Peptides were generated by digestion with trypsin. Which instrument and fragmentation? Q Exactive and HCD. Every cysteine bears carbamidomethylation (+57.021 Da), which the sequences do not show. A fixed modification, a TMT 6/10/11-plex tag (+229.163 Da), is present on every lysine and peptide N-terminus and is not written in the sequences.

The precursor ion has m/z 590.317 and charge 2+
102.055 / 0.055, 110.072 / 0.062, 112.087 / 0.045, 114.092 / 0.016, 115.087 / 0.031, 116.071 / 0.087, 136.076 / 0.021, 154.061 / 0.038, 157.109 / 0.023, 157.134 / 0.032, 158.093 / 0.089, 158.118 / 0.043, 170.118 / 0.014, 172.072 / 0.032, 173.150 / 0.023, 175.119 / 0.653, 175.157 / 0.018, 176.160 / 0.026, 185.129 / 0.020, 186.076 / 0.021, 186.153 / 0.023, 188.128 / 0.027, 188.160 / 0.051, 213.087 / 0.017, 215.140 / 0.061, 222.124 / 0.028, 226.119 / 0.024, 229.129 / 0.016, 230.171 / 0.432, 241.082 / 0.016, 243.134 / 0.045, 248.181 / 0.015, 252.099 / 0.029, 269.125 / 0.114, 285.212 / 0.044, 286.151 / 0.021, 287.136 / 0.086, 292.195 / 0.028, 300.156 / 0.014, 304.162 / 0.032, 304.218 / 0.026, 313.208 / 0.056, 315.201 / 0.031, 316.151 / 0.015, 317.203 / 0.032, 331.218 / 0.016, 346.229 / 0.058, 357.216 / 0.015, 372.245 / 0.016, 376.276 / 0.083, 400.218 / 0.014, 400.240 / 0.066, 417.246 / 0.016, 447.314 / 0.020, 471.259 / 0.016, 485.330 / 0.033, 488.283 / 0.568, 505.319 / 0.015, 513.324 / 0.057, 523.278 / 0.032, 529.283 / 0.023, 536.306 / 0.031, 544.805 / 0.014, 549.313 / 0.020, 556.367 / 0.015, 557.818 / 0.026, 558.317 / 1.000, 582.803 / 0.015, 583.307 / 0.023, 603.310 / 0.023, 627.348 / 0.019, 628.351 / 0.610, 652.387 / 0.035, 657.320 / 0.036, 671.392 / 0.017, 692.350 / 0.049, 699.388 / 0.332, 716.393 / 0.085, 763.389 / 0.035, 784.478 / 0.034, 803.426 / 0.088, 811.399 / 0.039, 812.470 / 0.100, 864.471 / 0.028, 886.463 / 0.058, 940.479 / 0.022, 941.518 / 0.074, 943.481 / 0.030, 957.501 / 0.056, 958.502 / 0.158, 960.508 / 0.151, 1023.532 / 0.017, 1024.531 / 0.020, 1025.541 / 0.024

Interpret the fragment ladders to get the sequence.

Charge 2+ and m/z 590.317 put the neutral mass of the precursor at 1178.619 Da.

y ladder, read from the C-terminal end, beginning with water plus a proton (19.018):
y1 175.119: +156.101 = R
y2 304.162: +129.043 = E
y3 417.246: +113.084 = L/I
y4 488.283: +71.037 = A
y5 603.310: +115.027 = D
y6 716.393: +113.083 = L/I
y7 803.426: +87.033 = S
What is left from the last y ion to MH+: 376.20 = M(+15.99) with the terminal +229.16

b series, N-terminal residue first, counted from a proton (1.007):
b? 692.350: +691.343 = residues left unassigned
b? 763.389: +71.039 = A
What is left from the last b ion to MH+ less water: 398.23 = residues left unassigned

Answer: the peptide is M[+15.9949]SLDAIER, with calculated mass 1178.617 Da. Caveat: nothing in these steps tells L from I.

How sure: 99%
Fragment annotation: parent-CH4SO++ = 558.317 | y1 = 175.119 | b4-CH4SO = 628.351 | y4 = 488.283 | intact tag = 230.171 | b5-CH4SO = 699.388 | b6-CH4SO = 812.470 | y1-NH3 = 158.093 | y7 = 803.426 | y2-NH3 = 287.136 | y6 = 716.393 | b7-CH4SO = 941.518 | b2-CH4SO = 400.240 | b3-CH4SO = 513.324 | imm. E = 102.055 | b4 = 692.350 | imm. R-NH3 = 112.087 | b5 = 763.389 | y2 = 304.162 | y5 = 603.310 | y1-H2O = 157.109 | y2-H2O = 286.151 | y3 = 417.246 | y4-NH3 = 471.259 | int. SLD = 316.151 | y3-NH3 = 400.218 | int. LDA = 300.156